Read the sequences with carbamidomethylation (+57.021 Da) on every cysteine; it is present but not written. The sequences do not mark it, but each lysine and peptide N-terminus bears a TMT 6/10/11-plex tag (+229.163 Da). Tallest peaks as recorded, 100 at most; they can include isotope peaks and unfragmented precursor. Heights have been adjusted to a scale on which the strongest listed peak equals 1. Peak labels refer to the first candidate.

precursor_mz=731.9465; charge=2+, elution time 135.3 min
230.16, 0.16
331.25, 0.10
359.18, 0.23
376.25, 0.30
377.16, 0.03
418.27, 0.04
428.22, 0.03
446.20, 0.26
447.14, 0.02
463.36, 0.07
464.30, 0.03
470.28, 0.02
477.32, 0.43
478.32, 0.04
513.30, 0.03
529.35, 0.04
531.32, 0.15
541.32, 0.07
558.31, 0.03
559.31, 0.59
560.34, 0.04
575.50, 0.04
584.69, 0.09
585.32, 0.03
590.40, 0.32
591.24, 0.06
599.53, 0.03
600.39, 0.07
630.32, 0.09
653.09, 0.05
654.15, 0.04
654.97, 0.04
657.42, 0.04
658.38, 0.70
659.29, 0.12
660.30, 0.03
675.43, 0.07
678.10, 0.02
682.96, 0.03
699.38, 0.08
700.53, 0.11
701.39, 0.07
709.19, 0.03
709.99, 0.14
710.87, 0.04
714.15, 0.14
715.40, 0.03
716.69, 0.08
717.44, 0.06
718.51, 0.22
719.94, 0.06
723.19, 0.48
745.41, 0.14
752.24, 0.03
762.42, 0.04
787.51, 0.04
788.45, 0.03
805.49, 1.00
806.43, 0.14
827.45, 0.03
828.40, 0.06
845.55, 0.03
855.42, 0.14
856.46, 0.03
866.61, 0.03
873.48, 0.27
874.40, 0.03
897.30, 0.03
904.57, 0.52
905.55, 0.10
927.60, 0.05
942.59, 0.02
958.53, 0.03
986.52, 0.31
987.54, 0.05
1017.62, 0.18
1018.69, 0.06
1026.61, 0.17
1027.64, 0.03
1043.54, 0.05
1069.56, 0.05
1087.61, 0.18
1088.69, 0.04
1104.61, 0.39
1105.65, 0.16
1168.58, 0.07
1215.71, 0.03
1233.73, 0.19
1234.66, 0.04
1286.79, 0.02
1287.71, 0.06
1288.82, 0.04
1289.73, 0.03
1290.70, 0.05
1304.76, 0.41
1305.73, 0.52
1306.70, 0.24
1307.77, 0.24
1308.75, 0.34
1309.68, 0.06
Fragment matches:
331.25 → a(1)
359.18 → b(1)
376.25 → y(1)
377.16 → y(1) isotope
418.27 → a(2)
428.22 → b(2)-H2O
446.20 → b(2)
447.14 → b(2) isotope
477.32 → y(2)
478.32 → y(2) isotope
531.32 → a(3)
541.32 → b(3)-H2O
559.31 → b(3)
560.34 → b(3) isotope
590.40 → y(3)
591.24 → y(3) isotope
658.38 → b(4)
659.29 → b(4) isotope
700.53 → y(4)-H2O
717.44 → a(5)
718.51 → y(4)
723.19 → precursor-H2O 2+
745.41 → b(5)
787.51 → y(5)-H2O
805.49 → y(5)
806.43 → y(5) isotope
855.42 → b(6)-H2O
873.48 → b(6)
874.40 → b(6) isotope
904.57 → y(6)
905.55 → y(6) isotope
958.53 → a(7)
986.52 → b(7)
987.54 → b(7) isotope
1017.62 → y(7)
1018.69 → y(7) isotope
1069.56 → b(8)-H2O
1087.61 → b(8)
1088.69 → b(8) isotope
1104.61 → y(8)
1105.65 → y(8) isotope
Assignment: ESLVSQLTK - 99%
Modified residues: only the fixed ones
Monoisotopic mass: 1461.8808 Da
Intensity explained: 64%
Backbone bonds with an ion: 8 of 8
From protein: Myosin, heavy polypeptide 13, skeletal muscle (Myh13, B1AR69)
Protein positions: 1299-1307
Organism: Mus musculus

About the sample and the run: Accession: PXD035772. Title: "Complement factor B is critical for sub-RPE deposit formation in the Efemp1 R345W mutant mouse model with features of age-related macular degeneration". The origin of the sample is Mus musculus. The digest was prepared with trypsin. How were the spectra acquired? On Orbitrap Fusion Lumos, using CID. Fragments were measured at unit resolution, so match them within 0.5 m/z.